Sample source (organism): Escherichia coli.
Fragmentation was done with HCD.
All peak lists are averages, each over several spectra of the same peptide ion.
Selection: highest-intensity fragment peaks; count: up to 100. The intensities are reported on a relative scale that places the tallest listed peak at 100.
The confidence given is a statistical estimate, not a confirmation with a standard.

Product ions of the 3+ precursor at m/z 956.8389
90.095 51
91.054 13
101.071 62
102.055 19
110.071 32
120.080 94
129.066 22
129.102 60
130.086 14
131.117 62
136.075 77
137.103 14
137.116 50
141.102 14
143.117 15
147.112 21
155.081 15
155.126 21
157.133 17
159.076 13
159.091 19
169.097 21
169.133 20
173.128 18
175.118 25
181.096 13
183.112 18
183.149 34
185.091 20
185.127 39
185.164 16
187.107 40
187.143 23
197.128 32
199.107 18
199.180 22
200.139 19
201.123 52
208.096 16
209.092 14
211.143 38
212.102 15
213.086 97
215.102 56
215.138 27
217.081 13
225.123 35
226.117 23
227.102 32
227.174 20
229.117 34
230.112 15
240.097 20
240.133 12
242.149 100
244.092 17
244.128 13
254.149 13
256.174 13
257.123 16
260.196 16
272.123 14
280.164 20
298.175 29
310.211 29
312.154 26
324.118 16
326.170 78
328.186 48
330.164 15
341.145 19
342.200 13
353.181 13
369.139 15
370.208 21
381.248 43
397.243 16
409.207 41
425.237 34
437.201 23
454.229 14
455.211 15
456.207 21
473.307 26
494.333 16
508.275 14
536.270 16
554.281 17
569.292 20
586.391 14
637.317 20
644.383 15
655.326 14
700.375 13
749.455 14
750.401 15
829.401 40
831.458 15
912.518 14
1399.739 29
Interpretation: NGVNLFAGDK[Label:13C(6)15N(2)]YAGLSEQALYYIGGVIK - 0.60; or something else - 0.40
Peak labels: 120.080 (imm. F) | 136.075 (imm. Y) | 101.071 (imm. Q) | 129.102 (y1-H2O) | 473.307 (y5) | 147.112 (y1) | 102.055 (imm. E) | 260.196 (y2) | 586.391 (y6) | 130.086 (y1-NH3) | 749.455 (y7) | 912.518 (y8)